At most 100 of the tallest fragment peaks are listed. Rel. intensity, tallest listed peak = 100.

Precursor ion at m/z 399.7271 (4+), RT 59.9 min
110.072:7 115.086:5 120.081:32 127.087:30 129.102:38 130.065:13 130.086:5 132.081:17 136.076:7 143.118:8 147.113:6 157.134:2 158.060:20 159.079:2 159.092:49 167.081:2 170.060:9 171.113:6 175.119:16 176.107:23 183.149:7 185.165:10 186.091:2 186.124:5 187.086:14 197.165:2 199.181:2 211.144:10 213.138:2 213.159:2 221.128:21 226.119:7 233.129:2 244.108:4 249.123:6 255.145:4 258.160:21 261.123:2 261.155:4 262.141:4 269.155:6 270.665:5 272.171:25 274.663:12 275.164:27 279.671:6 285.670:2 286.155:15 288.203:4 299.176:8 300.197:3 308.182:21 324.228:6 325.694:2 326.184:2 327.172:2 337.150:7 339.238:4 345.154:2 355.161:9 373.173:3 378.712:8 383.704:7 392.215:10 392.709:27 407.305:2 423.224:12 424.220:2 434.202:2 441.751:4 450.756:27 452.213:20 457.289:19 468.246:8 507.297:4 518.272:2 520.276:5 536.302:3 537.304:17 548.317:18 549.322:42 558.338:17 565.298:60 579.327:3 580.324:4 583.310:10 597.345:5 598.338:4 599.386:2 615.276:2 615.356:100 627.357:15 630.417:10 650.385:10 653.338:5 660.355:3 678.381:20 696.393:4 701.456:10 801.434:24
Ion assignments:
159.092: imm(W)
175.119: y(1)
183.149: PL-CO internal
185.165: IV-CO internal
186.124: GK internal
187.086: b(3)++
211.144: PL internal
213.159: IV internal
244.108: WG internal
255.145: y(2)-NH3
258.160: VW-CO internal
270.665: y(5)-H2O++
272.171: y(2)
279.671: y(5)++
286.155: VW internal
299.176: y(6)-H2O++
308.182: y(6)++
324.228: PLI internal
339.238: KPL internal
345.154: WGT internal
355.161: b(3)-H2O
373.173: b(3)
392.215: y(7)-H2O++
392.709: y(7)-NH3++
441.751: y(8)-H2O++
450.756: y(8)++
452.213: b(4)-H2O
457.289: y(4)
507.297: y(9)++
558.338: y(5)
565.298: b(5)-H2O
583.310: b(5)
597.345: y(6)-H2O
615.356: y(6)
678.381: b(6)-H2O
696.393: b(6)
801.434: y(7)
Candidate: EDKPLIVWGTGKPR
Chance of being right: 99%
Modifications: none
Molecular formula: C73H118N20O20
Backbone bonds with an ion: 9 of 13
Species: Nematostella vectensis
Measured neutral mass: 1594.879 Da
Order not fixed by the main ion series: E1-K3, P4-L5, G11-K12

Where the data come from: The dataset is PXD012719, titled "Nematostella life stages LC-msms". Derived from Nematostella vectensis. Proteins were subjected to digestion with trypsin. Fragment spectra were generated by HCD and measured on Q Exactive.